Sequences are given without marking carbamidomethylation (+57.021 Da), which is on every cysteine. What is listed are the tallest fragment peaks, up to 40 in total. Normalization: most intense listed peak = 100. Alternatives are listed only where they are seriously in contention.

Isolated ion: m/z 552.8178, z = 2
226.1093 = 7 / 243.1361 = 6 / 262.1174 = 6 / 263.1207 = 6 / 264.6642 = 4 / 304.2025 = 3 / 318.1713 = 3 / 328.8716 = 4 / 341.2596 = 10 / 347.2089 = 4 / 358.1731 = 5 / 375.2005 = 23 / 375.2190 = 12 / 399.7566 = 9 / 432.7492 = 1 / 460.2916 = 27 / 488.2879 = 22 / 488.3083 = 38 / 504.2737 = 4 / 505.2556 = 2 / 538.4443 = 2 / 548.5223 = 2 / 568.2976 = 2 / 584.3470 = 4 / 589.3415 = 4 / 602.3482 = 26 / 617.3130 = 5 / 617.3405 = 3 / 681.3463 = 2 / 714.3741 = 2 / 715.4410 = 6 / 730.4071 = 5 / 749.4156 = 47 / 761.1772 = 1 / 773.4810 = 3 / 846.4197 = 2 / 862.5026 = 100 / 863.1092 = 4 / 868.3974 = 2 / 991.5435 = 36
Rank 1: IELFNILDK
ID confidence: very high, 99%
Modified residues: none
Chemical formula: C52H85N11O15
Calculated monoisotopic mass: 1103.6227 Da
Precursor mass error: -1.5 ppm
Share of listed intensity explained: 72%
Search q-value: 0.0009
Neutral mass: 1103.621 Da
Identified fragments:
862.5026 → y7
749.4156 → y6
488.3083 → y4
991.5435 → y8
602.3482 → y5
375.2005 → int(LFN)
488.2879 → int(LFNI)
375.2190 → y3
243.1361 → b2
262.1174 → int(FN)
730.4071 → b6
584.3470 → y5-H2O
617.3405 → b5

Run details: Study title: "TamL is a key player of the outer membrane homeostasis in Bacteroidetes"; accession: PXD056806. The sample analysed here came from Flavobacterium johnsoniae. Recorded for this sample: medium: CYE medium. The peptides result from digestion with trypsin. Mass spectrometer used: timsTOF Pro.